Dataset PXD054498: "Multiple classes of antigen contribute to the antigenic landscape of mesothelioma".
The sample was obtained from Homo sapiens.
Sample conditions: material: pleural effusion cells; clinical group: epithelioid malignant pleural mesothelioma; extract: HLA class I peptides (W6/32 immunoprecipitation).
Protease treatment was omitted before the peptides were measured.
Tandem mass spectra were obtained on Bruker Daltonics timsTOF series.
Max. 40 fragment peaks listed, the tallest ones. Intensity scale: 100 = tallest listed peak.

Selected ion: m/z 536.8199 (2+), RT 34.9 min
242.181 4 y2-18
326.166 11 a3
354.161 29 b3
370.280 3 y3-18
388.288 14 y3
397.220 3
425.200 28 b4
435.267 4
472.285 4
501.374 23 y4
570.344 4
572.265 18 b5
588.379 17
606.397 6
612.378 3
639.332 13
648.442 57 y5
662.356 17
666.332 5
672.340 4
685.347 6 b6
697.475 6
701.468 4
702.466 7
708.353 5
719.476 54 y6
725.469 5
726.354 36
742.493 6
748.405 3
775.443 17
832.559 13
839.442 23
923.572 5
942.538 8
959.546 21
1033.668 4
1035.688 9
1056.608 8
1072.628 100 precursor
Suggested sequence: [-17.0265]-QLEAFLKKL (98%)
Error: -7.1 ppm; Share of listed intensity explained: 57%; Bonds covered: 4 of 8